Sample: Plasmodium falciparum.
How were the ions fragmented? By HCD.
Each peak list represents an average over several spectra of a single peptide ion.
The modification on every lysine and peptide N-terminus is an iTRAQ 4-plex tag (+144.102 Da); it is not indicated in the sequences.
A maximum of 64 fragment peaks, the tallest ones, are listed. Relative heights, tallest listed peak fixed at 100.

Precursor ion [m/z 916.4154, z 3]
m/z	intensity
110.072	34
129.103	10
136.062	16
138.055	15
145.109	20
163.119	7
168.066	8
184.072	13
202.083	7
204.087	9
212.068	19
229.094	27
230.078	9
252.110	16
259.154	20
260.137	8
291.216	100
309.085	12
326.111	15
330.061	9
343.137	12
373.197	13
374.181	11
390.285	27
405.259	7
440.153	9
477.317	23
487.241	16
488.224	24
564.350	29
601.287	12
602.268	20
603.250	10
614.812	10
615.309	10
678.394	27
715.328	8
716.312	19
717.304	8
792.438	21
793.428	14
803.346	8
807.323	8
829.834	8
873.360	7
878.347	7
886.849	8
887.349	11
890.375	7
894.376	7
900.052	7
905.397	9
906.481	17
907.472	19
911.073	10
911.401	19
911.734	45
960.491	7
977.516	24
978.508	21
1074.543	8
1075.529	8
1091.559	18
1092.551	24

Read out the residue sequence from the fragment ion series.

Precursor m/z 916.4154 at 3+ works out to 2746.224 Da neutral mass.

y-ion series, C-terminus onward, starting at 19.018 (water plus a proton):
y1 291.216: +272.198 = K(+144.10)
y2 390.285: +99.069 = V
y3 477.317: +87.032 = S
y4 564.350: +87.033 = S
y5 678.394: +114.044 = N
y6 792.438: +114.044 = N
y7 906.481: +114.043 = N
y8 977.516: +71.035 = A
y9 1091.559: +114.043 = N
Gap from the last y ion to MH+: 1655.67 = residues not identified by this step

b-ion series, N-terminus onward, starting at 1.007 (a proton):
b1 259.154: +258.147 = N with the terminal +144.10
b2 373.197: +114.043 = N
b3 487.241: +114.044 = N
b4 601.287: +114.046 = N
b5 715.328: +114.041 = N

Across the two ladders, b 715.328 to the complement of y 1091.559: 941.35 = residues not identified by this step

Putting the steps together: NNNNN[gap 941.35]NANNNSSVK. This is not a full sequence.

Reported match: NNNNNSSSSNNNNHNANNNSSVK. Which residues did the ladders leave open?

941.35 Da is SSSSNNNNH, whose residues add up to 941.359.
Total: 2746.224 Da calculated, 2746.224 Da from the precursor.

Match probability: 99%
Explained peaks:
291.22,y1
110.07,imm H
564.35,y4
678.39,y5
229.09,int(NN)
390.29,y2
1092.55,y9 M+1
977.52,y8
477.32,y3
792.44,y6
978.51,y8 M+1
259.15,b1
145.11,tag ion
907.47,y7 M+1
1091.56,y9
906.48,y7
487.24,b3
252.11,int(NH)
793.43,y6 M+1
184.07,int(NS-18)
373.20,b2
343.14,int(NNN)
601.29,b4
615.31,y10^2+ M+1
614.81,y10^2+
1075.53,y9-17 M+1
715.33,b5
1074.54,y9-17
960.49,y8-17
202.08,int(NS)